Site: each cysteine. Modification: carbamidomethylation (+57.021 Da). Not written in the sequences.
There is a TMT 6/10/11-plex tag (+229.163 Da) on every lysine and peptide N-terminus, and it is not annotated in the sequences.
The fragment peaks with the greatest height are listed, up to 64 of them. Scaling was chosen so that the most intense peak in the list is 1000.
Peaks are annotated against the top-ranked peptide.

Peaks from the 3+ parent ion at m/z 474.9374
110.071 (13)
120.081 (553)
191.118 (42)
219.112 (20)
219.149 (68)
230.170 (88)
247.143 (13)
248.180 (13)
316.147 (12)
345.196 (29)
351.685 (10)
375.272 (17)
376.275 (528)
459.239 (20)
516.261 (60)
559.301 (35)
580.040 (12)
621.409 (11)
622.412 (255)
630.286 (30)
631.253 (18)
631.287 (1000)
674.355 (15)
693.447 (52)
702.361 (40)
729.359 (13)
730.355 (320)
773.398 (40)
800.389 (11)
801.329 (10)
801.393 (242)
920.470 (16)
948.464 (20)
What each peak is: 376.28 = y1 +K | 622.41 = y3 +FV | 693.45 = y4 +A | 345.20 = b1 +D | 459.24 = b3 +GG | 516.26 = b4 +G | 631.29 = b5 +D | 730.36 = b6 +V | 801.39 = b7 +A | 948.46 = b8 +F | 702.36 = a6 | 773.40 = a7 | 920.47 = a8 | 191.12 = internal-AF-CO | 219.11 = internal-AF | 219.15 = internal-FV-CO | 247.14 = internal-FV | 120.08 = immonium F | 230.17 = tag ion
Best hit: DGGGDVAFVK
Confidence in the match: very high
Theoretical neutral mass: 1421.7920 Da
Error: -1.2 ppm
Matched intensity: 94%
Cleavages seen: 8 of 9
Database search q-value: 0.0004

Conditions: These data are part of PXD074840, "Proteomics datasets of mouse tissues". Species of origin: Mus musculus. Sample details: strain: C57BL/6N; sex: male and female mixed in TMT set. Digestion: trypsin. Instrument: Orbitrap Exploris 240 (fragmentation by HCD).